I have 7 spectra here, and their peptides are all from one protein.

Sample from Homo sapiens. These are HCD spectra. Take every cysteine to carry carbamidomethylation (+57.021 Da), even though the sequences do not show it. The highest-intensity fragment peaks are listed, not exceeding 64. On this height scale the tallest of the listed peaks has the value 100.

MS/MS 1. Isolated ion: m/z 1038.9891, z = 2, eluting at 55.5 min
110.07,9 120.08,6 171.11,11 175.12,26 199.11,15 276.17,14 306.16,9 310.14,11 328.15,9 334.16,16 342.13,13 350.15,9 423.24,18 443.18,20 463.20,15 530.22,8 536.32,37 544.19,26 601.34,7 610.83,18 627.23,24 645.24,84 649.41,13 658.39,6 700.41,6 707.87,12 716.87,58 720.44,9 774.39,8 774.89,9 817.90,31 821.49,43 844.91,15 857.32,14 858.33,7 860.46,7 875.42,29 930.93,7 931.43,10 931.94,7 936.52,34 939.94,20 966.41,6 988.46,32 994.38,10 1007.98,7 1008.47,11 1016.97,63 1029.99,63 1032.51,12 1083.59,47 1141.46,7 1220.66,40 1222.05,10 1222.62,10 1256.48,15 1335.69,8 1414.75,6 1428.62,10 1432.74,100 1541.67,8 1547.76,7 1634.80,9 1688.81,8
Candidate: TPEDSDPDHFDTAILFTR (99%)
Peak annotations: y12 (1432.74) | b6 (645.24) | p-H2O 2+ (1029.99) | y12 2+ (716.87) | y9 (1083.59) | y7 (821.49) | y10 (1220.66) | y4 (536.32) | y8 (936.52) | y17 2+ (988.46) | y14 2+ (817.90) | y15 2+ (875.42) | y1 (175.12) | internal-PEDSD (544.19) | b6-H2O (627.23) | y16 2+ (939.94) | b4 (443.18) | y10 2+ (610.83) | y3 (423.24) | b2 (199.11) | b11 (1256.48) | y2 (276.17) | b8 (857.32) | y5 (649.41) | internal-PED (342.13) | y12-H2O 2+ (707.87) | b3-H2O (310.14) | a2 (171.11) | y16-NH3 2+ (931.43) | b9 (994.38) | y6 (720.44) | imm. H (110.07) | y13 2+ isotope (774.89) | b3 (328.15) | internal-PDH (350.15) | y14 (1634.80) | y11 (1335.69) | y13 2+ (774.39) | b14 (1541.67) | b5 (530.22) | b10 (1141.46) | y13 (1547.76) | y16-H2O 2+ (930.93) | imm. F (120.08)

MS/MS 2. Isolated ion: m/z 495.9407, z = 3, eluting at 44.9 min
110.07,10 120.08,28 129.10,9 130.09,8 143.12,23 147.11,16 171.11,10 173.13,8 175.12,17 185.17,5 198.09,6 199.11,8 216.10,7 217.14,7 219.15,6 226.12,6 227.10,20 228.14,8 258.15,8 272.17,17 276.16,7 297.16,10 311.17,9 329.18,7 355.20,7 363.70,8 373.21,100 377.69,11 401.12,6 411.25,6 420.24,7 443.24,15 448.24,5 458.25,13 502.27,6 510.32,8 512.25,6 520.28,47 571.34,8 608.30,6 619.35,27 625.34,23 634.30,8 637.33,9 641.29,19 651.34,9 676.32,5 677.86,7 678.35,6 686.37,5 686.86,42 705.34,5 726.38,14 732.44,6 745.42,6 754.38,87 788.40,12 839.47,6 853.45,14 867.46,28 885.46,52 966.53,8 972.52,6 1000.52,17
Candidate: LPREEEIVFPEK (99%)
Peak annotations: y3 (373.21) | b6 (754.38) | y4 (520.28) | y11 2+ (686.86) | imm. F (120.08) | b7 (867.46) | y5 (619.35) | b5 (625.34) | internal-PE (227.10) | internal-PREEE (641.29) | b3-H2O 2+ (175.12) | y1 (147.11) | a6 (726.38) | b6 2+ (377.69) | y1-H2O (129.10) | y2-H2O (258.15) | b8 (966.53) | internal-PE-CO (199.11) | y1-NH3 (130.09) | y2 (276.16) | y11-H2O 2+ (677.86) | y3-H2O (355.20) | y11-NH3 2+ (678.35) | a7 (839.47) | y4-H2O (502.27) | y6 (732.44) | internal-PREE (512.25) | y8-H2O (972.52)

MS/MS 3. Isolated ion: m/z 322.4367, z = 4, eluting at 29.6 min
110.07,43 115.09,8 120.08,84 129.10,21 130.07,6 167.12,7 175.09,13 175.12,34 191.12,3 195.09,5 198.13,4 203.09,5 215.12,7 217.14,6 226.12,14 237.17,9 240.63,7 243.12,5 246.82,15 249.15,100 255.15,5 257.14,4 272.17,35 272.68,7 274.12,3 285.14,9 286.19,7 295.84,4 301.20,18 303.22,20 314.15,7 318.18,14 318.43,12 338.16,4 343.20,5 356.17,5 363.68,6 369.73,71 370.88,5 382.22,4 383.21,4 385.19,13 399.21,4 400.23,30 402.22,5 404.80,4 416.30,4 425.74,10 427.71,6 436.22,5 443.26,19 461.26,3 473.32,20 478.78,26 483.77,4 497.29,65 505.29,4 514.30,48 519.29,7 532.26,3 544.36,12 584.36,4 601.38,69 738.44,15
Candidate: KMAAFHGAGLKR (99%)
Peak annotations: imm. F (120.08) | y7 2+ (369.73) | y6 (601.38) | y10 2+ (514.30) | imm. H (110.07) | y1 (175.12) | y9 2+ (478.78) | y4 (473.32) | y2 (303.22) | y8 2+ (443.26) | y6 2+ (301.20) | y7 3+ (246.82) | y7 (738.44) | p-NH3 4+ (318.18) | b4-NH3 (385.19) | internal-MA-CO (175.09) | y5 (544.36) | p-NH3 4+ isotope (318.43) | internal-FH (285.14) | y4 2+ (237.17) | y5 2+ (272.68) | y2-NH3 (286.19) | b3-NH3 (314.15) | b9-NH3 2+ (427.71) | b7-NH3 2+ (363.68) | internal-AFH (356.17) | internal-HG (195.09) | y10 3+ (343.20) | b9 2+ (436.22) | b2-NH3 (243.12) | internal-MA (203.09) | b4 (402.22) | y3 (416.30) | y8 3+ (295.84) | internal-FH-CO (257.14) | y6-NH3 (584.36) | b5-NH3 (532.26) | internal-MAA (274.12)

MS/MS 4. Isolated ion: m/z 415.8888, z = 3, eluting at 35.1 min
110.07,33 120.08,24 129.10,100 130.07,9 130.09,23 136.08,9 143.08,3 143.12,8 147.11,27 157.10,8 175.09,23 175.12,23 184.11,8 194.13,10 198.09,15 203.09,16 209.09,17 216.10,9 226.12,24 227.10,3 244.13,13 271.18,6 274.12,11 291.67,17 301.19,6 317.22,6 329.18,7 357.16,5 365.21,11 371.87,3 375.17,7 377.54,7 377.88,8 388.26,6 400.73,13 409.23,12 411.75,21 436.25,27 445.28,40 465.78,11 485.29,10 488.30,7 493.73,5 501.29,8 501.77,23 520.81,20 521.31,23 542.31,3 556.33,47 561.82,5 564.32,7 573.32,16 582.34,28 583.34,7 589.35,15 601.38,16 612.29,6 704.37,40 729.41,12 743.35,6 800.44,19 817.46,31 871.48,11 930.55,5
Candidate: DKMAAFHGAGLK (99%)
Peak annotations: y1-H2O (129.10) | y5 (445.28) | imm. H (110.07) | y6 (582.34) | y9 2+ (436.25) | y1 (147.11) | imm. F (120.08) | b2-H2O (226.12) | y1-NH3 (130.09) | y10 2+ (501.77) | y8 (800.44) | y6 2+ (291.67) | b2 (244.13) | y8 2+ (400.73) | y7 (729.41) | internal-MAA (274.12) | y7 2+ (365.21) | y9 (871.48) | y11 3+ isotope (377.88) | y11 3+ (377.54) | b3 (375.17) | y3 (317.22) | y4 (388.26) | b3-H2O (357.16) | b10 2+ (493.73) | b2-NH3 (227.10)

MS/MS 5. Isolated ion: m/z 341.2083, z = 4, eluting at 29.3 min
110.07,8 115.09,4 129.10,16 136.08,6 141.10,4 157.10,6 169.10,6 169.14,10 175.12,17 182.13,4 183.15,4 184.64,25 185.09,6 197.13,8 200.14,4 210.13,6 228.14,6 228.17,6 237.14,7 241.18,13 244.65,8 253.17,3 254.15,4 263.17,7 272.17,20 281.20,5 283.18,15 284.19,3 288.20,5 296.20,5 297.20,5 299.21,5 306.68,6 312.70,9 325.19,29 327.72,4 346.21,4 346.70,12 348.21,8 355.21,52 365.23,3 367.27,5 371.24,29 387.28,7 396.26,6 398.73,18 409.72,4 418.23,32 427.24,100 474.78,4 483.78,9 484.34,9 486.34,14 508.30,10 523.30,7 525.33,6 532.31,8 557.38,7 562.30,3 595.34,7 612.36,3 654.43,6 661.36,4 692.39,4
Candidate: VKAPLGSPSPRPR (99%)
Peak annotations: y8 2+ (427.24) | y6 2+ (355.21) | y8-H2O 2+ (418.23) | y2 (272.17) | y7 2+ (398.73) | y1 (175.12) | y6-NH3 2+ (346.70) | y4-NH3 (508.30) | y9 2+ (483.78) | y10 2+ (532.31) | y5-NH3 (595.34) | y4 2+ (263.17) | y6 3+ (237.14) | y10-H2O 2+ (523.30) | b4 (396.26) | y4 (525.33) | internal-AP (169.10) | internal-SP-CO (157.10) | internal-SP (185.09) | b2 (228.17) | y5 2+ (306.68) | internal-KAP (297.20) | b3 (299.21) | b3-H2O (281.20) | y9-H2O 2+ (474.78) | b3-H2O 2+ (141.10) | y6-H2O 2+ (346.21) | y6-NH3 (692.39) | internal-KA (200.14) | y5 (612.36)

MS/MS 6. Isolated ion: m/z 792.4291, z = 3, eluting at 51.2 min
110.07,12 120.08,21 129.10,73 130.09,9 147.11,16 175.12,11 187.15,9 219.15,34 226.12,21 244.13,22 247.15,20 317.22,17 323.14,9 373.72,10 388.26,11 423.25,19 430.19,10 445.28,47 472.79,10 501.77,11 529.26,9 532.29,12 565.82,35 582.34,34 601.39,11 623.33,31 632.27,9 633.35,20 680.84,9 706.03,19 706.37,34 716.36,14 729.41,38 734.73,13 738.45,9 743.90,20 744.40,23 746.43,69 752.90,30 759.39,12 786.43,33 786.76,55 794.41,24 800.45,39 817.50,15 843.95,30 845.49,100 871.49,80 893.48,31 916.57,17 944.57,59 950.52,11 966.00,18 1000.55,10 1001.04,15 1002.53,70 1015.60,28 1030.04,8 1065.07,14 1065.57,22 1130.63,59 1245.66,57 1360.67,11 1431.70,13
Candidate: RFVETLVVADDKMAAFHGAGLK (99%)
Peak annotations: b7 (845.49) | y9 (871.49) | y1-H2O (129.10) | y10 (1002.53) | b6 (746.43) | b10 (1130.63) | b8 (944.57) | b11 (1245.66) | p-NH3 3+ (786.76) | y5 (445.28) | y8 (800.45) | y7 (729.41) | b10 2+ (565.82) | y6 (582.34) | internal-FV-CO (219.15) | p-H2O 3+ (786.43) | b11 2+ (623.33) | b13 2+ (752.90) | b9 (1015.60) | b13-H2O 2+ isotope (744.40) | internal-DK (244.13) | imm. F (120.08) | internal-FV (247.15) | b5 (633.35) | b13-H2O 2+ (743.90) | b7 2+ (423.25) | b17 2+ (966.00) | a8 (916.57) | y3 (317.22) | y1 (147.11) | a7 (817.50) | y14 2+ (716.36) | y14 (1431.70) | b4 (532.29) | imm. H (110.07) | y4 (388.26) | y10 2+ (501.77) | y13 (1360.67) | b8 2+ (472.79) | b6 2+ (373.72) | internal-ADDK (430.19) | y13 2+ (680.84) | y1-NH3 (130.09) | b19 2+ (1030.04)

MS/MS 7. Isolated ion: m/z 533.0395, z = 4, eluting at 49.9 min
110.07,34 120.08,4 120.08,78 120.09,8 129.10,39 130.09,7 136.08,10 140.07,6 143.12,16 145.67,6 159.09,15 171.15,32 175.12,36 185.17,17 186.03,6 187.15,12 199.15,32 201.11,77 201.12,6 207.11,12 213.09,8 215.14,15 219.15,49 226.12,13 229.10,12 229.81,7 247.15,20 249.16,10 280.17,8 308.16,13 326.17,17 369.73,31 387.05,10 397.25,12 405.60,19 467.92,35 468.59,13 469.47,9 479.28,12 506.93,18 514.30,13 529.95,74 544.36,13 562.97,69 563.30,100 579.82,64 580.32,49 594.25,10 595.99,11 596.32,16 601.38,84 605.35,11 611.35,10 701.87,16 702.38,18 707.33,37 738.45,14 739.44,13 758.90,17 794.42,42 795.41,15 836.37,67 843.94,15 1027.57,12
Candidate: ETLVVADDKMAAFHGAGLKR (99%)
Peak annotations: y16 3+ isotope (563.30) | y6 (601.38) | imm. F (120.08) | y15 3+ (529.95) | y16 3+ (562.97) | y11 2+ (579.82) | y15 2+ (794.42) | y1 (175.12) | y13 3+ (467.92) | imm. H (110.07) | internal-VV-CO (171.15) | internal-VV (199.15) | y7 2+ (369.73) | b3-H2O (326.17) | y14 2+ (758.90) | y17 3+ isotope (596.32) | internal-TL (215.14) | y16 2+ (843.94) | y7 (738.45) | y10 2+ (514.30) | y5 (544.36) | y10 (1027.57) | internal-TL-CO (187.15) | y17 3+ (595.99) | b2-H2O (213.09)

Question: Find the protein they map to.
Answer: A disintegrin and metalloproteinase with thrombospondin motifs 4 (ADAMTS4, O75173).

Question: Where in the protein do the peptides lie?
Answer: LPREEEIVFPEK (55-66), VKAPLGSPSPRPR (196-208), RFVETLVVADDKMAAFHGAGLK (218-239), ETLVVADDKMAAFHGAGLKR (221-240), DKMAAFHGAGLK (228-239), KMAAFHGAGLKR (229-240), TPEDSDPDHFDTAILFTR (301-318).

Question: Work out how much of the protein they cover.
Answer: 66 of 837 residues; coverage 8%.